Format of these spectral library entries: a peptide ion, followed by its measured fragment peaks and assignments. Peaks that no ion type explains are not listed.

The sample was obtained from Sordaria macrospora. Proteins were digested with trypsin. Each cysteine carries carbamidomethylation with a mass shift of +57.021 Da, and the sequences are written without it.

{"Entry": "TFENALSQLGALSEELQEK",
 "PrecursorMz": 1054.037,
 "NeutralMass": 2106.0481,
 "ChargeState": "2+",
 "mz_values": [186.087, 216.097, 221.128, 242.150, 249.123, 258.107, 258.147, 299.171, 315.128, 378.166, 386.203, 387.189, 404.213, 459.207, 492.213, 517.298, 545.232, 546.220, 563.248, 646.339, 658.315, 659.316, 775.388, 862.415, 891.424, 975.487, 1045.531, 1046.523, 1103.556, 1216.620, 1327.687, 1344.698, 1414.709, 1431.737, 1544.794],
 "intensity_values": [0.029, 0.041, 0.185, 0.034, 0.118, 0.032, 0.034, 0.029, 0.089, 0.032, 0.057, 0.064, 0.039, 0.025, 0.056, 0.091, 0.056, 0.112, 0.249, 0.087, 0.033, 0.101, 0.099, 0.436, 0.057, 0.286, 0.046, 0.219, 1.000, 0.206, 0.059, 0.110, 0.081, 0.618, 0.059],
 "ann": ["internal NA", "internal SQ", "a2", "internal QL", "b2", "internal QE", "y2-H2O", "internal NAL", "internal ENA", "b3", "y3-H2O", "y3-NH3", "y3", "internal LSEE", "b4", "y4", "b5-H2O", "b5-NH3", "b5", "y5", "b6-H2O", "b6-NH3", "y6", "y7", "b8", "y8", "parent-NH3^2+", "y9", "y10", "y11", "y12-NH3", "y12", "y13-NH3", "y13", "y14"]}
Assignment confidence: near certain, 99%

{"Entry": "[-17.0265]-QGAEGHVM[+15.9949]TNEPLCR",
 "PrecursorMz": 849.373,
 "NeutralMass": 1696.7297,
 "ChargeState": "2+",
 "mz_values": [167.092, 175.118, 195.088, 209.138, 237.134, 258.108, 294.155, 318.122, 335.147, 528.259, 535.225, 545.284, 563.219, 604.795, 633.305, 634.295, 636.793, 644.279, 662.288, 665.306, 674.333, 720.816, 729.825, 788.371, 809.322, 817.371, 840.368, 840.859, 871.408, 872.389, 889.419, 892.356, 910.369, 960.413, 972.455, 1006.410, 1018.435, 1024.404, 1036.458, 1071.521, 1117.512, 1125.454, 1135.519, 1153.453, 1208.573, 1299.585],
 "intensity_values": [0.043, 0.085, 0.049, 0.021, 0.028, 0.013, 0.031, 0.033, 0.033, 0.062, 0.339, 0.465, 0.647, 0.060, 0.062, 0.256, 0.121, 0.015, 0.369, 0.100, 0.079, 0.012, 0.022, 0.182, 0.144, 1.000, 0.176, 0.073, 0.011, 0.023, 0.363, 0.012, 0.020, 0.033, 0.736, 0.013, 0.031, 0.044, 0.357, 0.421, 0.017, 0.014, 0.329, 0.194, 0.033, 0.015],
 "ann": ["internal GH-CO", "y1", "internal GH", "internal HV-CO", "internal HV", "internal GAE", "internal GHV", "y2-NH3", "y2", "y4-NH3", "a6", "y4", "b6", "y10-CH4SO^2+", "y11-CH4SO^2+", "a7", "y10^2+", "b7-H2O", "b7", "y11^2+", "y5", "y12-H2O^2+", "y12^2+", "y6", "b8", "parent-CH4SO^2+", "parent-H2O^2+", "parent-NH3^2+", "y7-H2O", "y7-NH3", "y7", "b9-H2O", "b9", "b10-CH4SO", "y8-CH4SO", "b10-H2O", "y8-H2O", "b10", "y8", "y9-CH4SO", "y9-H2O", "a11", "y9", "b11", "y10-CH4SO", "b13-CH4SO"]}
Assignment confidence: near certain, 99%

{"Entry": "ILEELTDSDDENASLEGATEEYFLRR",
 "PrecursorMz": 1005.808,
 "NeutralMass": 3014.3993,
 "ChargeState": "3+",
 "mz_values": [215.139, 227.175, 231.097, 241.082, 243.134, 259.093, 326.170, 328.223, 344.182, 354.164, 356.217, 372.176, 457.264, 467.247, 485.260, 570.350, 598.339, 681.377, 754.428, 883.470, 934.442, 991.450, 991.968, 1209.548, 1224.585, 1241.618, 1257.066, 1257.568, 1321.591, 1322.092, 1330.601, 1353.626, 1370.655, 1386.094, 1386.597, 1466.715, 1483.754, 1553.745, 1570.769, 1641.810, 1755.862, 1884.908, 1999.927, 2114.956, 2183.973, 2201.987, 2298.996, 2400.043, 2531.148, 2789.195],
 "intensity_values": [0.091, 0.400, 0.028, 0.049, 0.187, 0.171, 0.028, 0.017, 0.014, 0.068, 0.183, 0.279, 0.066, 0.030, 0.292, 0.050, 0.038, 0.017, 0.047, 0.045, 0.024, 0.012, 0.010, 0.413, 0.052, 0.174, 0.016, 0.069, 0.020, 0.089, 0.077, 0.037, 0.016, 0.039, 0.162, 0.012, 0.021, 0.013, 0.080, 0.074, 0.147, 0.550, 0.500, 0.289, 0.086, 1.000, 0.074, 0.158, 0.828, 0.762],
 "ann": ["internal LT", "b2", "internal TE", "internal EE-H2O", "internal LE", "internal EE", "internal ELT-H2O", "a3", "internal ELT", "internal LEE-H2O", "b3", "internal LEE", "a4", "b4-H2O", "b4", "a5", "b5", "b6-H2O", "y5", "y6", "y16-NH3^2+", "y17-H2O^2+", "y17-NH3^2+", "y21^2+", "y10-NH3", "y10", "y22-H2O^2+", "y22-NH3^2+", "y23-H2O^2+", "y23-NH3^2+", "y23^2+", "y11-NH3", "y11", "y24-H2O^2+", "y24-NH3^2+", "y12-NH3", "y12", "y13-NH3", "y13", "y14", "y15", "y16", "y17", "y18", "y19-H2O", "y19", "y20-H2O", "y21-H2O", "y22", "y24"]}
Assignment confidence: near certain, 99%

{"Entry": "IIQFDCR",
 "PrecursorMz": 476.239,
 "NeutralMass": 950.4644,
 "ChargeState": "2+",
 "mz_values": [84.045, 86.097, 101.071, 120.081, 175.118, 199.180, 227.175, 242.150, 318.123, 335.148, 354.149, 355.233, 450.175, 597.244, 707.293, 708.276, 725.306, 838.388],
 "intensity_values": [0.070, 1.000, 0.087, 0.037, 0.044, 0.600, 0.119, 0.041, 0.030, 0.497, 0.114, 0.011, 0.078, 0.196, 0.066, 0.088, 0.493, 0.066],
 "ann": ["imm. Q-NH3", "imm. L/I", "imm. Q", "imm. F", "y1", "a2", "b2", "internal IQ", "y2-NH3", "y2", "y5-H2O^2+", "b3", "y3", "y4", "y5-H2O", "y5-NH3", "y5", "y6"]}
Assignment confidence: near certain, 99%

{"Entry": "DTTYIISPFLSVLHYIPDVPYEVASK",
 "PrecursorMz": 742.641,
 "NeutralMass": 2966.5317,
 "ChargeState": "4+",
 "mz_values": [217.082, 227.175, 233.128, 234.144, 237.123, 249.160, 261.122, 265.119, 277.155, 293.113, 300.119, 305.181, 312.155, 314.150, 318.130, 332.159, 378.200, 390.166, 392.182, 404.250, 446.739, 453.195, 463.181, 481.195, 489.234, 515.282, 533.295, 560.272, 576.262, 594.280, 647.306, 678.347, 696.355, 707.356, 793.410, 892.472, 1087.563, 1088.078, 1104.555, 1217.625, 1282.656, 1380.701, 1381.704],
 "intensity_values": [0.012, 0.015, 0.062, 0.043, 0.032, 0.057, 0.035, 0.062, 0.041, 0.011, 0.197, 0.052, 0.065, 0.013, 0.051, 0.011, 0.018, 0.096, 0.011, 0.060, 0.012, 0.023, 0.164, 0.086, 0.048, 0.015, 0.096, 0.027, 0.040, 0.075, 0.014, 0.016, 0.150, 0.017, 1.000, 0.043, 0.018, 0.028, 0.313, 0.034, 0.083, 0.031, 0.037],
 "ann": ["b2", "internal II", "internal PY-CO", "y2", "internal TY-CO", "internal YI-CO", "internal PY", "internal TY", "internal YI", "internal YE", "b3-H2O", "y3", "internal PDV", "internal SPF-H2O", "b3", "internal SPF", "internal TYI", "internal PYE", "internal YEV", "y4", "y8^2+", "a4", "b4-H2O", "b4", "internal YIPD", "y5-H2O", "y5", "internal PYEVA", "b5-H2O", "b5", "internal PYEVAS", "y6-H2O", "y6", "b6", "y7", "y8", "y19^2+", "b19^2+", "y10", "y11", "b22^2+", "y12", "y12 iso1"]}
Assignment confidence: near certain, 99%

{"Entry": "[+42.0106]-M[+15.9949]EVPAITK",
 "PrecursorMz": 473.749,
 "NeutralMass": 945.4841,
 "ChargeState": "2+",
 "mz_values": [70.064, 72.081, 74.060, 84.045, 84.081, 86.097, 129.102, 130.087, 141.102, 147.113, 162.058, 169.097, 190.053, 197.128, 201.123, 215.138, 229.119, 230.149, 248.160, 255.097, 265.171, 268.165, 282.181, 308.161, 319.095, 326.171, 354.166, 361.244, 381.248, 383.228, 390.167, 397.207, 418.163, 432.280, 441.749, 511.325, 522.258, 529.334, 628.402, 739.435, 757.446],
 "intensity_values": [0.044, 0.093, 0.027, 0.018, 0.039, 0.189, 0.092, 0.036, 0.024, 0.098, 0.131, 0.201, 1.000, 0.010, 0.071, 0.020, 0.024, 0.048, 0.200, 0.088, 0.031, 0.023, 0.155, 0.034, 0.175, 0.086, 0.080, 0.095, 0.012, 0.098, 0.029, 0.042, 0.024, 0.028, 0.103, 0.044, 0.037, 0.773, 0.122, 0.056, 0.230],
 "ann": ["imm. P", "imm. V", "imm. T", "imm. E-H2O", "imm. K-NH3", "imm. L/I", "y1-H2O", "y1-NH3", "internal PA-CO", "y1", "a1", "internal PA", "b1", "internal VP", "internal EV-CO", "internal IT", "internal EV", "y2-H2O", "y2", "b2-CH4SO", "y5^2+", "internal VPA", "internal PAI", "internal EVP-H2O", "b2", "internal EVP", "b3-CH4SO", "y3", "internal VPAI", "internal PAIT", "a3", "internal EVPA", "b3", "y4", "parent-CH4SO^2+", "y5-H2O", "b5-CH4SO", "y5", "y6", "y7-H2O", "y7"]}
Assignment confidence: near certain, 99%